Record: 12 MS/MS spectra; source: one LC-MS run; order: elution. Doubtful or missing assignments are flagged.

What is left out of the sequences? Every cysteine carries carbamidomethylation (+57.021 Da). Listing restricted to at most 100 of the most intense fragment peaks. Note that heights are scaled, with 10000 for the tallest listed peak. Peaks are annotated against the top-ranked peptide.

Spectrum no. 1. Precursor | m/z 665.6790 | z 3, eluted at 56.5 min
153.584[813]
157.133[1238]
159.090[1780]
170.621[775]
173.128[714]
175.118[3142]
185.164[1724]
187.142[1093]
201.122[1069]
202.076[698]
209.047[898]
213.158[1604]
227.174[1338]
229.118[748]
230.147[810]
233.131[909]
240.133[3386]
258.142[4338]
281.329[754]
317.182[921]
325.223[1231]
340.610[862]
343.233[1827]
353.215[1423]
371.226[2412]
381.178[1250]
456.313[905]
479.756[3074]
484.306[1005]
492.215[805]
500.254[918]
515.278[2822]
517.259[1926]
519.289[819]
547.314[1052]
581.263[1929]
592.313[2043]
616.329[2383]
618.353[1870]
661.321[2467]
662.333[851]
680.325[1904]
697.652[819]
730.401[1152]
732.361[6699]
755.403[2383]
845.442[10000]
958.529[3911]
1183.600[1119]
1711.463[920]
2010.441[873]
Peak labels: y3+ (381.18); y5+ (581.26); y6+ (680.33); b7+ (730.40); b9+ (958.53); b9++ (479.76); b10++ (515.28); y3-CH4SO+ (317.18); y4-H2O+ (492.22); y5-CH4SO+ (517.26); y6-CH4SO+ (616.33); b12-H2O+ (1183.60); b12-H2O++ (592.31); a2+ (157.13)
Proposed peptides:
#1 ALLHHSALDAATIVAESM[Oxidation]K via the M+1 peak (prob. 0.85)
#2 other (prob. 0.15)

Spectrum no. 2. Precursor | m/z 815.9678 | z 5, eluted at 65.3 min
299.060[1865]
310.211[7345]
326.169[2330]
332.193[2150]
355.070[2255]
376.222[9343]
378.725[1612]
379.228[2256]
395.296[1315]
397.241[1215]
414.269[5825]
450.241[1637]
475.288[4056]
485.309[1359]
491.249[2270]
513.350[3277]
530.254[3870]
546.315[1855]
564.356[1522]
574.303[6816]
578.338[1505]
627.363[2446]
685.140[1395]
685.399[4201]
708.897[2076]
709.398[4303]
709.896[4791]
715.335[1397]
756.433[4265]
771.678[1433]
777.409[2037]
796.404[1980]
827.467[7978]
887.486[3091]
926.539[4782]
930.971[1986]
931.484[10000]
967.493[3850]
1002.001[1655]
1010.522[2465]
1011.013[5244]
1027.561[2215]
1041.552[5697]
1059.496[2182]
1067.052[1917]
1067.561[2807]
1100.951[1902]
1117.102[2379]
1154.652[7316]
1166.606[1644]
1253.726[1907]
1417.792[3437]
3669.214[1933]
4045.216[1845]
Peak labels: y3+ (332.19); y9+ (887.49); y18++ (1002.00); b5+ (574.30); b8++ (450.24); b9+ (1059.50); b9++ (530.25); b20+++ (771.68); a5+ (546.32)
Proposed peptides:
#1 HLSVHPLDCPVCDADGHCELQDM[Oxidation]AFQHGVTNLANAK via the M+3 peak (prob. 0.55)
#2 other (prob. 0.45)

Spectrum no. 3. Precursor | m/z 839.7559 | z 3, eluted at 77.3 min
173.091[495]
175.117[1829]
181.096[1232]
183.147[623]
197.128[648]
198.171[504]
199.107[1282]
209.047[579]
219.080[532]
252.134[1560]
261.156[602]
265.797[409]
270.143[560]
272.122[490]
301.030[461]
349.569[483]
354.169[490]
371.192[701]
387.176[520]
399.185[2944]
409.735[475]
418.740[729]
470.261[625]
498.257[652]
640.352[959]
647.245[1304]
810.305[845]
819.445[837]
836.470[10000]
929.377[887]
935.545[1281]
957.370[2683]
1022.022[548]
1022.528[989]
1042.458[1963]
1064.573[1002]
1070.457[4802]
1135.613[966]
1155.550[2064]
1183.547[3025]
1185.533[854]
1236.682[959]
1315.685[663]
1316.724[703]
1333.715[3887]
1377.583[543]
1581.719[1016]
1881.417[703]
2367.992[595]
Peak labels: y1+ (175.12); y5+ (640.35); y7+ (836.47); y7++ (418.74); y8+ (935.55); y9+ (1064.57); y10+ (1135.61); y11+ (1236.68); y12+ (1333.72); b5+ (647.25); b6+ (810.31); b7+ (957.37); b8+ (1070.46); b9+ (1183.55); b13+ (1581.72); y7-NH3+ (819.45); y7-H2O++ (409.74); b2-H2O+ (270.14); a7+ (929.38); a8+ (1042.46); a9+ (1155.55); int. TA (173.09); int. PT-H2O (181.10); int. VP (197.13); int. PT (199.11); int. FL (261.16); int. PTAE (399.19); int. PTAEV (498.26)
Proposed peptides:
#1 MRDEDYFLIPTAEVPVTNLHR via the M+1 peak (prob. 0.99)

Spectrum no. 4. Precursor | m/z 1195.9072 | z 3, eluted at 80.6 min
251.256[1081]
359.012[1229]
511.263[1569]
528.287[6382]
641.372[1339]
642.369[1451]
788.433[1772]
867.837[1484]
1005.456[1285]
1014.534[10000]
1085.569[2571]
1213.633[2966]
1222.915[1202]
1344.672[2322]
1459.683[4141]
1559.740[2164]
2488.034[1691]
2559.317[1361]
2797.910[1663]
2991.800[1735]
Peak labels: y5+ (528.29); y6+ (641.37); y7+ (788.43); y9+ (1014.53); y10+ (1085.57); y12+ (1213.63); y13+ (1344.67); y14+ (1459.68); y5-NH3+ (511.26); b20-NH3++ (1005.46); y6+ M+1 (642.37)
Proposed peptides:
#1 LGKPGCGVNTLTEEANEQGAVDMGAAPEFLPGQAR via the M+1 peak (prob. 0.55)
#2 other (prob. 0.45)

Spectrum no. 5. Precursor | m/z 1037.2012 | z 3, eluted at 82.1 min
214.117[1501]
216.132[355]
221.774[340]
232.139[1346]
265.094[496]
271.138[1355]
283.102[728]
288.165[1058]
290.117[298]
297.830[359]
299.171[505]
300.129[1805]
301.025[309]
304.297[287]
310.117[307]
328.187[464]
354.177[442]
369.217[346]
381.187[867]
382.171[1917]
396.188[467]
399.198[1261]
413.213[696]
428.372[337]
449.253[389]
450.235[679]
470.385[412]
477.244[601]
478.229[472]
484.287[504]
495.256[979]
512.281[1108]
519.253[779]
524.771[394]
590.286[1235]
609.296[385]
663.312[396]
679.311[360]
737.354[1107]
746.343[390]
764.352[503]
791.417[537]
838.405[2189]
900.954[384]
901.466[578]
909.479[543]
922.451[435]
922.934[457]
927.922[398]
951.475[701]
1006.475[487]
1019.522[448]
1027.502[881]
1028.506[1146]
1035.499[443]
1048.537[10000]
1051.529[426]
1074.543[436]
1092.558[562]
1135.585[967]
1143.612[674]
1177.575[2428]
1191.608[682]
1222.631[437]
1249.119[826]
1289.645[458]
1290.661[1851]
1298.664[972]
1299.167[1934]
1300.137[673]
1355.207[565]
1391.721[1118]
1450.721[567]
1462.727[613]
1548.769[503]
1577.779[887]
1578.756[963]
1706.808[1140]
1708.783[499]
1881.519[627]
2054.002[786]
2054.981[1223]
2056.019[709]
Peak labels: y2+ (232.14); y5+ (519.25); y6+ (590.29); y7+ (737.35); y8+ (838.41); y9+ (951.48); y10+ (1048.54); y10++ (524.77); y11+ (1177.58); y12+ (1290.66); y13+ (1391.72); y14+ (1462.73); y15+ (1577.78); y16+ (1706.81); y17++ (922.45); y19+ (2054.00); y19++ (1027.50); y22++ (1191.61); y23++ (1249.12); y24++ (1298.66); y25++ (1355.21); b2+ (214.12); b3+ (271.14); b4+ (399.20); b5+ (512.28); b17++ (909.48); b21++ (1135.59); y24-H2O++ (1289.65); b4-H2O+ (381.19); b4-NH3+ (382.17); b5-NH3+ (495.26); b17-NH3++ (900.95); a5+ (484.29); int. SK (216.13); int. GQI (299.17); int. NGQ (300.13); int. IVD (328.19); int. NGQI (413.21); int. PLHE (477.24); y24++ M+1 (1299.17)
Proposed peptides:
#1 VNGQIVDLSKPLHEDATLEPITFASAEGR via the M+2 peak (prob. 0.99)

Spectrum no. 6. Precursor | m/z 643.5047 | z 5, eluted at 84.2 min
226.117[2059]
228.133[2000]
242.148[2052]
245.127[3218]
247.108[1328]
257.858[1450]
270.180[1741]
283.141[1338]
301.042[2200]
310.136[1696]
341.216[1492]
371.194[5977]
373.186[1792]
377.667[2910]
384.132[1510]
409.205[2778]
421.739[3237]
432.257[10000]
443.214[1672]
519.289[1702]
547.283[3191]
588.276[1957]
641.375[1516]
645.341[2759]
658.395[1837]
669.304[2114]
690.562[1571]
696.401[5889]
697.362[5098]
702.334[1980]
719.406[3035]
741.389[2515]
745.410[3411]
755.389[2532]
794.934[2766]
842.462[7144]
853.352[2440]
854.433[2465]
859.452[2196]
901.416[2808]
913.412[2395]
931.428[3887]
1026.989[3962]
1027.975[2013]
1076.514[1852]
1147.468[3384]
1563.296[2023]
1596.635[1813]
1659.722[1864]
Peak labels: y4+ (432.26); y5+ (547.28); y7+ (741.39); y7++ (371.19); y8+ (901.42); y10+ (1147.47); b7+ (931.43); b9++ (588.28); b5-H2O+ (669.30); b7-H2O+ (913.41); int. PPD (310.14); int. QLV (341.22); int. PFQ (373.19); int. HMD (384.13)
Proposed peptides:
#1 EYEKHPFPFQQLVWVHMDCPPDGSLR via the M+1 peak (prob. 0.85)
#2 other (prob. 0.15)

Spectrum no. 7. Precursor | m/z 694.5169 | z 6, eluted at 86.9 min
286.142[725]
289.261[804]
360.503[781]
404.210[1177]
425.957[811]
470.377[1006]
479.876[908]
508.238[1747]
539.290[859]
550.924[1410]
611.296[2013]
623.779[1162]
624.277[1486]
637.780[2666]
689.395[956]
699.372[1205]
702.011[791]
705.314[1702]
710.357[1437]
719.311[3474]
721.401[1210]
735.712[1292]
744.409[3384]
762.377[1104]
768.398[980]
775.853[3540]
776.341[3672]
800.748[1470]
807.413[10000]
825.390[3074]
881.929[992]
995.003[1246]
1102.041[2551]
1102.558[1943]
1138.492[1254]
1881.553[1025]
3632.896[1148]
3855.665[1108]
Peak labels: y4+ (611.30); y5+ (710.36); y6+ (807.41); y6++ (404.21); y17++ (995.00); y18+++ (702.01); y19++ (1102.04); b10++ (637.78); b11++ (719.31); b11+++ (479.88); b12++ (775.85); b13++ (825.39); b14++ (881.93)
Proposed peptides:
#1 HELEDYVNHHYLVLPVVDNAGRPWSLDGKPVYCLR via the M+1 peak (prob. 0.90)

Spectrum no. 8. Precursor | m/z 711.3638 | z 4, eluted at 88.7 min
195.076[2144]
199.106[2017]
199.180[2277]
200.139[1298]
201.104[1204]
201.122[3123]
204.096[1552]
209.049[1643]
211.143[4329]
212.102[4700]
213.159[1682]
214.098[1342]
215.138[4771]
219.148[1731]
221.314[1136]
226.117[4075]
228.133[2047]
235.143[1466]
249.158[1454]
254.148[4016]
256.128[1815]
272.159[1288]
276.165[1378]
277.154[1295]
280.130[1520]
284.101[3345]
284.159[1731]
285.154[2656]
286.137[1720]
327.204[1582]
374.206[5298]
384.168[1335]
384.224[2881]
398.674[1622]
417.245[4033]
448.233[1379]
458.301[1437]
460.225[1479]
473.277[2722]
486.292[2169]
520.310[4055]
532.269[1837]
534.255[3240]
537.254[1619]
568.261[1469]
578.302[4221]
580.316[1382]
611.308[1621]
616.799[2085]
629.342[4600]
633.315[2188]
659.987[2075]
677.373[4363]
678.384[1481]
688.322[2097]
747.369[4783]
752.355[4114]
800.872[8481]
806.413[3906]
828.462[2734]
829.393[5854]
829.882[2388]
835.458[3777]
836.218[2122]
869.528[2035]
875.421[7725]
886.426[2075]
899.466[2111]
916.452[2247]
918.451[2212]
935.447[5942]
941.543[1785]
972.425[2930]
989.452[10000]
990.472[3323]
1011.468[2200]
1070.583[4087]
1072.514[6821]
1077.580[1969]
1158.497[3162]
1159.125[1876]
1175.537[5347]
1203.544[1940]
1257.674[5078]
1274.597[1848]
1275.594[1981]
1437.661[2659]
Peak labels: y6+ (578.30); y7+ (677.37); y8+ (806.41); y9+ (935.45); y10+ (1072.51); y11+ (1203.54); y13++ (688.32); y15++ (752.36); y16++ (800.87); y16+++ (534.26); y17++ (829.39); b8+ (828.46); b9+ (941.54); b10+ (1070.58); int. GPG (212.10); int. PGA (226.12); int. LGD (286.14)
Proposed peptides:
#1 KIAVLGDMLELGPGAATMHEEVGGFAAR via the M+2 peak (prob. 0.90)

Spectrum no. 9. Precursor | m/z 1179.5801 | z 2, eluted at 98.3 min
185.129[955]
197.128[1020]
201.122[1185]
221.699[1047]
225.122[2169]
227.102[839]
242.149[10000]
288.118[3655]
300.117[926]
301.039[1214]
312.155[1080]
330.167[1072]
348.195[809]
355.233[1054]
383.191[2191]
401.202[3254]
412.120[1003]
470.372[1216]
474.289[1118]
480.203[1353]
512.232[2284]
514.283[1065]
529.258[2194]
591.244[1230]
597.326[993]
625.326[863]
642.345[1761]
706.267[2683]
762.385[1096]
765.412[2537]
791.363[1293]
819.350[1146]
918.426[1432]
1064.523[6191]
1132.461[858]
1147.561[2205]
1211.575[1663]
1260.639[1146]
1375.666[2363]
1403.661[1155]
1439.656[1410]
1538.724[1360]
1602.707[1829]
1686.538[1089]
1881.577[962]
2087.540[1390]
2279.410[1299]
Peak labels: y4+ (474.29); y6+ (765.41); y9+ (1064.52); y10+ (1211.58); y12+ (1439.66); b2+ (242.15); b3+ (355.23); b6+ (642.35); y10-CH4SO+ (1147.56); y11-CH4SO+ (1260.64); y12-CH4SO+ (1375.67); y13-CH4SO+ (1538.72); b2-NH3+ (225.12); b6-NH3+ (625.33); int. SEA (288.12); int. PSD (300.12); int. ISE-H2O (312.16); int. ISE (330.17); int. ISEA (401.20); int. PSDYQD (706.27)
Proposed peptides:
#1 IQISEALYDIM[Oxidation]PSDYQDLVK via the M+1 peak (prob. 0.90)

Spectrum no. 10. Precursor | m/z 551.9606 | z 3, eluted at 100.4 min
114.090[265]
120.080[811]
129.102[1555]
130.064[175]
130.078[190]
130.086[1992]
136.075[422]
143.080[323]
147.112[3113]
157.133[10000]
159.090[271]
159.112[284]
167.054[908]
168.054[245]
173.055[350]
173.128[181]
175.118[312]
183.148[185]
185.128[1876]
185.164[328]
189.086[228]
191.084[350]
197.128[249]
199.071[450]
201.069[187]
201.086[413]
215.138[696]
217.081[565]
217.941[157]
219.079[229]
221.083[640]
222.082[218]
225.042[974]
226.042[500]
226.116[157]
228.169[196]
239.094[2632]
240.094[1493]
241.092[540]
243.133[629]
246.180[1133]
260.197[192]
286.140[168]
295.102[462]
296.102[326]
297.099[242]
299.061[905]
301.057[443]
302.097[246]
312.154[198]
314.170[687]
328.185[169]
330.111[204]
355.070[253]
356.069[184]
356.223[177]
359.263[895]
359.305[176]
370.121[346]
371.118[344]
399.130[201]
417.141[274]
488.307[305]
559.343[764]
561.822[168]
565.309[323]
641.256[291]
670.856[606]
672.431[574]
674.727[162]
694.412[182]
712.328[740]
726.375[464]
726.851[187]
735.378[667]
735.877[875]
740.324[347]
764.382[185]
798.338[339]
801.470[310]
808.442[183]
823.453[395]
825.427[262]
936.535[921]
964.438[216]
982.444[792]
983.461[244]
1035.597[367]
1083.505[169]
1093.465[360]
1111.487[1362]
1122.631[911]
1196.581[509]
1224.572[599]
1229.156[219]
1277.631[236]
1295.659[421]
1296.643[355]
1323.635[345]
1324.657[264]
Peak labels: y1+ (147.11); y2+ (246.18); y3+ (359.26); y4+ (488.31); y5+ (559.34); y6+ (672.43); y7+ (823.45); y8+ (936.54); y9+ (1035.60); y10+ (1122.63); y10++ (561.82); y12++ (670.86); y13++ (735.38); b2+ (185.13); b3+ (314.17); b9+ (982.44); y1-H2O+ (129.10); y1-NH3+ (130.09); y2-H2O+ (228.17); y13-H2O++ (726.38); b9-H2O+ (964.44); a2+ (157.13); int. ES-CO (189.09); int. SM-CO (191.08); int. ES-H2O (199.07); int. SM-H2O (201.07); int. AE (201.09); int. IE-CO (215.14); int. ES (217.08); int. SM (219.08); int. IE (243.13); y13++ M+1 (735.88)
Proposed peptides:
#1 AIESMSVLELAELVK with a sodium ion in place of a proton (+21.982 Da) (unlocalised) (prob. 0.90)

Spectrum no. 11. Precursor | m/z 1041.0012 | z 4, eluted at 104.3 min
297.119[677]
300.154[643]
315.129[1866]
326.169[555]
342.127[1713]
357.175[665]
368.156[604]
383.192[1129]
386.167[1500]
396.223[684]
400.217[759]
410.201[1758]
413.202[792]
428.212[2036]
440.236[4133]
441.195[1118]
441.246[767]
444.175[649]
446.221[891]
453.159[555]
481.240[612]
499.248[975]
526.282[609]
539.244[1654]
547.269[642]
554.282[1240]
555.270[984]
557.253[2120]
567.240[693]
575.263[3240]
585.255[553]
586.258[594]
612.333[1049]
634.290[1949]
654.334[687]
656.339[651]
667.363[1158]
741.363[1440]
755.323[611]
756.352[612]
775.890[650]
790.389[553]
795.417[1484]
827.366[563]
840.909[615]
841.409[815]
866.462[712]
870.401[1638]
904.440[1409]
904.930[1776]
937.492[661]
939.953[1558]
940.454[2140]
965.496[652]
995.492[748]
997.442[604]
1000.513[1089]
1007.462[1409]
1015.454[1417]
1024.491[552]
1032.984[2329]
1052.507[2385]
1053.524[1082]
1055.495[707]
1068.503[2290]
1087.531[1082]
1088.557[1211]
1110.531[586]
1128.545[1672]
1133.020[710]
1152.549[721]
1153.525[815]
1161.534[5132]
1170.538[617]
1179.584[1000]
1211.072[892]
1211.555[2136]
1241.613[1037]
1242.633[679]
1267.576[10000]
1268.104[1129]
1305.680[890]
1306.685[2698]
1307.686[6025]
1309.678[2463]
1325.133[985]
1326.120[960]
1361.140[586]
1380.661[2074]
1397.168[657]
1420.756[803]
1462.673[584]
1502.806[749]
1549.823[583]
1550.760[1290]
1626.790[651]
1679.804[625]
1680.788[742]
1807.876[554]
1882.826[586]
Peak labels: y3+ (440.24); y4+ (555.27); y5+ (654.33); y6+ (741.36); y7+ (870.40); y8+ (1007.46); y9+ (1170.54); y10+ (1267.58); y10++ (634.29); y11+ (1380.66); y13+ (1550.76); y13++ (775.89); y14+ (1679.80); y16+ (1807.88); y16++ (904.44); y17++ (939.95); y19++ (1032.98); y20++ (1068.50); y21++ (1133.02); y22++ (1161.53); y23++ (1211.07); y25++ (1325.13); b5+ (446.22); b6+ (575.26); b10+ (1015.45); b11+ (1128.55); b12+ (1241.61); b16+ (1626.79); y18-H2O++ (995.49); y19-NH3++ (1024.49); y22-H2O++ (1152.55); b4-H2O+ (315.13); b5-H2O+ (428.21); b6-H2O+ (557.25); b10-H2O+ (997.44); b11-H2O+ (1110.53); a6+ (547.27); int. ADL (300.15); int. PED (342.13); int. VGEA (357.18); int. QAAD (386.17); int. PEDV (441.20); int. PEDVL (554.28); int. PEDVLL (667.36); y17++ M+1 (940.45)
Proposed peptides:
#1 SGSTLEPEDVLLQAADLVGEAGEAGAEGLLPYHESVDQHR via the M+1 peak (prob. 0.95)

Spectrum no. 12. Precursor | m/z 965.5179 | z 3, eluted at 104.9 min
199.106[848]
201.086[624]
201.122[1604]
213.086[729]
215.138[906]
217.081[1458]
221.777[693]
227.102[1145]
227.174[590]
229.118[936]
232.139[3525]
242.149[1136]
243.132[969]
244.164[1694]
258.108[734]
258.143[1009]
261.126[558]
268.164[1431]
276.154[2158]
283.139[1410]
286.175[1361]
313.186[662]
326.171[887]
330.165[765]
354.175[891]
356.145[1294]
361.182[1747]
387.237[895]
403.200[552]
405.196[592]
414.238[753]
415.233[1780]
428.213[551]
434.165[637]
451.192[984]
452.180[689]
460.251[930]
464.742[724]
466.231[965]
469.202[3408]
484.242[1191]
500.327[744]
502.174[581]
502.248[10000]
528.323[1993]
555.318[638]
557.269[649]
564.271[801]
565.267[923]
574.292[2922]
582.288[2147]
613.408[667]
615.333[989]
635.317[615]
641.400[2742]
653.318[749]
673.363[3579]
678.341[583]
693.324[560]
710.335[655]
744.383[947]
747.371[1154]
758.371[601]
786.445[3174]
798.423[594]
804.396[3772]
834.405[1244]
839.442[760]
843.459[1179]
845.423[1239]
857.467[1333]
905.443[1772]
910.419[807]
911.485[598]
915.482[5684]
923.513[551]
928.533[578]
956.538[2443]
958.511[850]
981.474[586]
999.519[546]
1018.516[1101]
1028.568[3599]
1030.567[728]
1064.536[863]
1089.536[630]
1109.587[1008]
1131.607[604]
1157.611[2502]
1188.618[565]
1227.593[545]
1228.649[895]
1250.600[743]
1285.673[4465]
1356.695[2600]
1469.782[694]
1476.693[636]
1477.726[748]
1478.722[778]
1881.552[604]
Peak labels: y2+ (232.14); y3+ (361.18); y4+ (460.25); y5+ (574.29); y6+ (673.36); y7+ (786.45); y8+ (915.48); y9+ (1028.57); y10+ (1157.61); y11+ (1228.65); y12+ (1285.67); y13+ (1356.70); y14+ (1469.78); b2+ (217.08); b8+ (843.46); b9+ (956.54); y5-NH3+ (557.27); int. LAG (242.15); int. GAE (258.11); int. PGL (268.16); int. PAN (283.14); int. VNV (313.19); int. PANA (354.18); int. PGLF (415.23); int. PANAD (469.20); int. PANADL (582.29); int. PGLFLL (641.40)
Proposed peptides:
#1 TDVPGLFLLPANADLAGAEIELVNVEGR via the M+1 peak (prob. 0.85)
#2 other (prob. 0.15)

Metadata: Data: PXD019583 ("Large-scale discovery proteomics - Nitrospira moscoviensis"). In terms of species, the sample is from Nitrospira moscoviensis. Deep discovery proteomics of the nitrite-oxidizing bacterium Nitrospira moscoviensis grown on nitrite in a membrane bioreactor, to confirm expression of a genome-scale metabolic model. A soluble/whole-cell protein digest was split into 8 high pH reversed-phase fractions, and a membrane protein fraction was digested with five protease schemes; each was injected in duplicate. Recorded for this sample: run type: fraction series; strain: M-1; genome: NZ_CP011801.1; material: cells; medium: NOB mineral salts medium with nitrite; setting: membrane bioreactor, steady state; extract: soluble protein fraction, high pH reversed-phase fractionated; fraction: high pH fraction 6. Enzymatic digestion was performed using trypsin. The mass spectrometer used for acquisition was Q Exactive.